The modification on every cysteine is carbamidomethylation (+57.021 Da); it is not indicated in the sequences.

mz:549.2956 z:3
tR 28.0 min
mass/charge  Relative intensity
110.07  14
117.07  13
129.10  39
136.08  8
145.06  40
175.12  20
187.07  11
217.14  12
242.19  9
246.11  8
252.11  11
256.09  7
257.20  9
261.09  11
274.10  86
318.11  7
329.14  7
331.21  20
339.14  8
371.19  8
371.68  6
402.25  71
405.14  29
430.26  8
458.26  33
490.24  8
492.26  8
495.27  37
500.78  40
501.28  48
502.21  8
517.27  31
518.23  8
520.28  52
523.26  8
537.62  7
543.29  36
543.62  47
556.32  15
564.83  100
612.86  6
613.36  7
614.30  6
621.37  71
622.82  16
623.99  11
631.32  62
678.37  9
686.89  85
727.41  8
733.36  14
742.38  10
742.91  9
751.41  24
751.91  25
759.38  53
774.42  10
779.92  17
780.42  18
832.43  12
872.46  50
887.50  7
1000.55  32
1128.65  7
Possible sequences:
1. SGEMIKKIQNDAGVR, probability 0.99
Formula: C68H120N22O23S
Explained intensity: 84%
Bond coverage: 13 of 14
Species: Homo sapiens
Precursor neutral mass: 1644.865 Da
Explained peaks:
ion	m/z
a(2)	117.07
b(2)	145.06
y(1)	175.12
GE internal	187.07
IK internal	242.19
a(3)	246.11
b(3)-H2O	256.09
KK internal	257.20
EM internal	261.09
b(3)	274.10
GEM internal	318.11
y(3)	331.21
y(7)-H2O++	371.19
y(4)	402.25
b(4)	405.14
y(12)+++	458.26
a(5)	490.24
y(9)++	500.78
y(13)+++	501.28
y(5)	517.27
b(5)	518.23
y(14)+++	520.28
prec-H2O+++	543.29
prec-NH3+++	543.62
y(10)-NH3++	556.32
y(10)++	564.83
y(11)-NH3++	612.86
y(11)-NH3++ isotope	613.36
y(11)++	621.37
b(11)++	622.82
y(6)	631.32
y(12)-NH3++	678.37
y(12)++	686.89
y(13)-NH3++	742.91
y(13)++	751.41
y(13)++ isotope	751.91
y(7)	759.38
b(7)	774.42
y(14)++	779.92
y(14)++ isotope	780.42
y(8)	872.46
b(8)	887.50
y(9)	1000.55
y(10)	1128.65

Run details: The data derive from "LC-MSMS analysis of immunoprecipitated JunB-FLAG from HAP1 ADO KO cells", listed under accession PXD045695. Species: Homo sapiens. The digestion used trypsin. Peptides were fragmented with HCD and the spectra were recorded on Orbitrap Eclipse.